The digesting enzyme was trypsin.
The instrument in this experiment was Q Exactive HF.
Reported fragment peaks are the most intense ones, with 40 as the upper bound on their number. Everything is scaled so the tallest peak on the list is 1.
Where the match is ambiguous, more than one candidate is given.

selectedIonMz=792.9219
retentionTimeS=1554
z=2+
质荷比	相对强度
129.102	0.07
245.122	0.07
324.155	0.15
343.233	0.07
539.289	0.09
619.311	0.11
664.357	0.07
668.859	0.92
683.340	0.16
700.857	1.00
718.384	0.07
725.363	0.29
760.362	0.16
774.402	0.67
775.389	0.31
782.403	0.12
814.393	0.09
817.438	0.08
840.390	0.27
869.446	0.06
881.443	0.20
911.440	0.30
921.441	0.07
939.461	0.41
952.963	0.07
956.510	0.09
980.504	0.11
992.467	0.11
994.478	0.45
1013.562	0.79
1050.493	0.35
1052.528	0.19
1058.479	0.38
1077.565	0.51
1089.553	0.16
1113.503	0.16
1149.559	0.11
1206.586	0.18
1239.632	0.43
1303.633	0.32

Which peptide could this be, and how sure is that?
1) AIPPEPVYVEM(ox)PVK (confidence 0.99)

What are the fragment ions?
129.102: y1-H2O | 324.155: internal-PPE | 343.233: y3 | 539.289: y9^2+ | 619.311: y5 | 668.859: y12-CH4SO^2+ | 683.340: internal-PPEPVY | 700.857: y12^2+ | 718.384: y6 | 817.438: y7-CH4SO | 881.443: y7 | 980.504: y8 | 1013.562: y9-CH4SO | 1077.565: y9 | 1206.586: y10

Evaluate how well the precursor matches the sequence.
The calculated value is m/z 792.9207, and the resulting error is +1.5 ppm.